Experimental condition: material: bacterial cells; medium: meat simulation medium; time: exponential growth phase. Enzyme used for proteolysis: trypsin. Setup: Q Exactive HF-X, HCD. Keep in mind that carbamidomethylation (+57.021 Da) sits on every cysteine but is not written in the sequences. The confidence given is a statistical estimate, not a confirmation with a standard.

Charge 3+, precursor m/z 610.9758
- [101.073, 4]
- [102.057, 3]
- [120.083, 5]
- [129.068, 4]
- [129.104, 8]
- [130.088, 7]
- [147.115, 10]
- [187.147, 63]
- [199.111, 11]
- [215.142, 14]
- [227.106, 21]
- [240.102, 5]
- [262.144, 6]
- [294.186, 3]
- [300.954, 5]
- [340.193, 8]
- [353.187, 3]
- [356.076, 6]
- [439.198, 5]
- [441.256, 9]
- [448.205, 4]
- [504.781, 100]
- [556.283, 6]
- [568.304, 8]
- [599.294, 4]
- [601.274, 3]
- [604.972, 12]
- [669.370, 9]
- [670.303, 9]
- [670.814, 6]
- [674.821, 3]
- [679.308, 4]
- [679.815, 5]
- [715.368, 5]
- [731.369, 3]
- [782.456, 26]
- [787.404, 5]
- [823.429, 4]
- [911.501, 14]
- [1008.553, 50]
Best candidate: EQLIFPEISFDLVDK with a calcium ion in place of two protons (+37.947 Da) (unlocalised) (30%)
Identified fragments: 102.06 (a1), 120.08 (F immonium), 130.09 (y1-NH3), 147.12 (y1), 240.10 (b2-H2O), 262.14 (y2), 353.19 (b3-H2O), 604.97 (p-H2O³⁺), 787.40 (y13²⁺), 823.43 (y7)